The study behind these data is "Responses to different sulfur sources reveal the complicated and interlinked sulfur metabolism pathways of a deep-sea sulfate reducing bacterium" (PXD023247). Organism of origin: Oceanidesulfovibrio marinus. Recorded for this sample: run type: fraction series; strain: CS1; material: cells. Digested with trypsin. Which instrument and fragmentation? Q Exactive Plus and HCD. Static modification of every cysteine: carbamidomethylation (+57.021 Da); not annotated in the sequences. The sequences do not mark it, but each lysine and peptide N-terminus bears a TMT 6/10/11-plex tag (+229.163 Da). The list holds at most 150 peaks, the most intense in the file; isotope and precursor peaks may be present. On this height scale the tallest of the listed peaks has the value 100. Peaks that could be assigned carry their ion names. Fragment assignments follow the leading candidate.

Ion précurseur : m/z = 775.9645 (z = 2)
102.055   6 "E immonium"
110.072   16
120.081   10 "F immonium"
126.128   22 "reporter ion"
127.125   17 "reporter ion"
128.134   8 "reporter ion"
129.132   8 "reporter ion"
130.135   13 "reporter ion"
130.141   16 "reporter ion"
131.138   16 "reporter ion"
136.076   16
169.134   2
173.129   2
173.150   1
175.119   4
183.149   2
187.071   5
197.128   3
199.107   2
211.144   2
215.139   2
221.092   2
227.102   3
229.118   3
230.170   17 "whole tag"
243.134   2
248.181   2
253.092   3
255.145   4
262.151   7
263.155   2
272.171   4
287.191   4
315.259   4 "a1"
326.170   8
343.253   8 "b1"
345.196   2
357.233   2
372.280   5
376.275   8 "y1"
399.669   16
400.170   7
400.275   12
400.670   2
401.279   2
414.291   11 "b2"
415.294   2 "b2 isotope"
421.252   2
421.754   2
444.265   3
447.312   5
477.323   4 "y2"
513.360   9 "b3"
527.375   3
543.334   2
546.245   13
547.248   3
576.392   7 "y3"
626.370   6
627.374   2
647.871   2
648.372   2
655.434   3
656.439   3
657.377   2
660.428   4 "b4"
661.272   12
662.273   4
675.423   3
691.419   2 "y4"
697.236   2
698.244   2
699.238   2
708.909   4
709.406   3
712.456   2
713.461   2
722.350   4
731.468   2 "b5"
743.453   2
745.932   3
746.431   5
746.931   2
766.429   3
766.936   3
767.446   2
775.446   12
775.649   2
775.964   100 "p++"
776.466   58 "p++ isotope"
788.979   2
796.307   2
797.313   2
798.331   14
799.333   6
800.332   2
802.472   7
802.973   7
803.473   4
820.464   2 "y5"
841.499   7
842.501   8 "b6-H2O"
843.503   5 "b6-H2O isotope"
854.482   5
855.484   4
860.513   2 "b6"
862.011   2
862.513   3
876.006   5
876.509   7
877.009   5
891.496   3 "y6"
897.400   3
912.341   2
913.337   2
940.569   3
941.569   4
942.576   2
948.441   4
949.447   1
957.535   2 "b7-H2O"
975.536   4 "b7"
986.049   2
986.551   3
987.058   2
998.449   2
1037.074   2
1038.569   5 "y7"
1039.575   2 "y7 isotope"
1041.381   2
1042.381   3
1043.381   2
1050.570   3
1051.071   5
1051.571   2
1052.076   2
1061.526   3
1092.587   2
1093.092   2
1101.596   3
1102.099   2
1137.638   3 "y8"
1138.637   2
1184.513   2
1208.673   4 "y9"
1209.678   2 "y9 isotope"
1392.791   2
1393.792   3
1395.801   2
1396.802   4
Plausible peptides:
* LAVFAEDVTK, 0.99
Formula: C66[13C]8H121N13[15N]2O20
Calculated monoisotopic mass: 1549.9121 Da
Matched intensity: 48%
Bonds covered: 9 of 9
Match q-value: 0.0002
Order taken from the database: none
Probably co-isolated: GLPELDGLNRPVLFYGETVHDNCPR [z=4] - y1 175.119, y2 272.171, b2 400.275, y4 546.245, b4 626.370, y5 661.272, y6 798.331, b6 854.482, y7 897.400, y8 998.449, b9 1138.637, y10 1184.513